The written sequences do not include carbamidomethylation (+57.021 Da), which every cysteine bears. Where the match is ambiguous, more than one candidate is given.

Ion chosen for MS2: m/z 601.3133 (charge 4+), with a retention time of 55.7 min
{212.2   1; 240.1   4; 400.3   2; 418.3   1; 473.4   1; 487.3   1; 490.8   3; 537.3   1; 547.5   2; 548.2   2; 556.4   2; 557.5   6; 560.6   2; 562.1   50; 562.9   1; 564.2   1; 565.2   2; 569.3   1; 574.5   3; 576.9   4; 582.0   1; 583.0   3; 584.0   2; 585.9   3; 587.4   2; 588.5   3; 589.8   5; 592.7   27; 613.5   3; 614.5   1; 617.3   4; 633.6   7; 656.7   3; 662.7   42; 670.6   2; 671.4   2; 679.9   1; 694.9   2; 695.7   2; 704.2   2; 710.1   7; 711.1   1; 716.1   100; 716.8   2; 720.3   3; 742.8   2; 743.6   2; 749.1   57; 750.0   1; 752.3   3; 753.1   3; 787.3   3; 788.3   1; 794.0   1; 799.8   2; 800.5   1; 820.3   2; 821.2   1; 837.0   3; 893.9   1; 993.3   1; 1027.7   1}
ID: GTVCSLGSHDGVGMVFGKPIAGKK - 0.99
Modifications: only the fixed ones; Chemical formula: C104H172N30O31S2; Monoisotopic mass: 2401.2246 Da; Intensity explained: 53%; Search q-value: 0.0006; Protein match: Type II NADH:quinone oxidoreductase (SAV0941, Q99VE0); Protein's organism: Staphylococcus aureus; Order not fixed by the main ion series: G1-T2, S5-D10, G11-V12, M14-K18, P19-K24
Assigned peaks: 240.1 (b3-H2O), 585.9 (b12++), 588.5 (y11++), 613.5 (y6), 614.5 (y6 M+1), 662.7 (y20+++), 694.9 (y14++), 716.1 (y21+++), 720.3 (b15-H2O++), 749.1 (y22+++)

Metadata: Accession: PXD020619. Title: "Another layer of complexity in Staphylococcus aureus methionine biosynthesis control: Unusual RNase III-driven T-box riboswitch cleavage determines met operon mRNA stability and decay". The sample originates from Staphylococcus aureus subsp. aureus str. Newman. Sample conditions: strain: Newman; material: cells; medium: chemically defined medium without methionine; treatment: methionine addition after methionine deprivation; dose: 10 mM methionine; time: 240 min after methionine addition; method: Orbitrap Elite, label-free. Proteins were subjected to digestion with trypsin. Precursor fragmentation: CID. The fragment scans are low resolution (about ±0.5 m/z).